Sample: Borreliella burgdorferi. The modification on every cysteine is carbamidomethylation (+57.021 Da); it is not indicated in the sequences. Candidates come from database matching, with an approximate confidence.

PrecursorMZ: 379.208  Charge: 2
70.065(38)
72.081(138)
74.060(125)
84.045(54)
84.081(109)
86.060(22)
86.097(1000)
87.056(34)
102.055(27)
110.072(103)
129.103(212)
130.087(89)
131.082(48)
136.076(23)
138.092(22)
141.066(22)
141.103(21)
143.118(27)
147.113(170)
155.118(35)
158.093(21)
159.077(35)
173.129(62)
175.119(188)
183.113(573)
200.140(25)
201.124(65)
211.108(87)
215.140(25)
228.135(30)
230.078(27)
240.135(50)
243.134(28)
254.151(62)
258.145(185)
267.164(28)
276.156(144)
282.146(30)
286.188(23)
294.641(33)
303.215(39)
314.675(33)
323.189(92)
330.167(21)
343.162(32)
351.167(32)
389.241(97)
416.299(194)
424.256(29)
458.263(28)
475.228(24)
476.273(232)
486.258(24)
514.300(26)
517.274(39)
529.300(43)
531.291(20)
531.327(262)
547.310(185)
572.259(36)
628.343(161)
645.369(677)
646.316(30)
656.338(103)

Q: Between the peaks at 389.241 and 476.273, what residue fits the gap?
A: Gap: 87.032 | Match: serine (S) | Residue mass: 87.032

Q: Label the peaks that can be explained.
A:
m/z 147.113: y1 +K
m/z 276.156: y2 +E
m/z 389.241: y3 +L
m/z 476.273: y4 +S
m/z 547.310: y5 +A
m/z 211.108: b2 +(-18.01)-EV
m/z 282.146: b3 +A
m/z 129.103: y1-18
m/z 130.087: y1-17
m/z 258.145: y2-18
m/z 458.263: y4-18
m/z 529.300: y5-18
m/z 351.167: b4-18
m/z 84.045: a1
m/z 183.113: a2
m/z 254.151: a3
m/z 131.082: AS-28 internal
m/z 141.066: AS-18 internal
m/z 159.077: AS internal
m/z 173.129: SL-28 internal
m/z 201.124: SL internal
m/z 215.140: LE-28 internal
m/z 243.134: LE internal
m/z 330.167: SLE internal
m/z 72.081: imm. V
m/z 84.081: imm. K-17
m/z 86.097: imm. L/I
m/z 102.055: imm. E

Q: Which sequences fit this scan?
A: (-18.01)-EVASLEK (0.99)

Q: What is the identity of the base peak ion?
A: Peak at m/z 86.097, assigned imm. L/I: the immonium ion of leucine or isoleucine.

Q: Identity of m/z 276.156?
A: You are looking at y2 at m/z 276.156, which corresponds to the last 2 residues (EK), charge 1+.

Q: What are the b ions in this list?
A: b2 and b3.

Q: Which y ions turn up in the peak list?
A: y1, y2, y3, y4 and y5.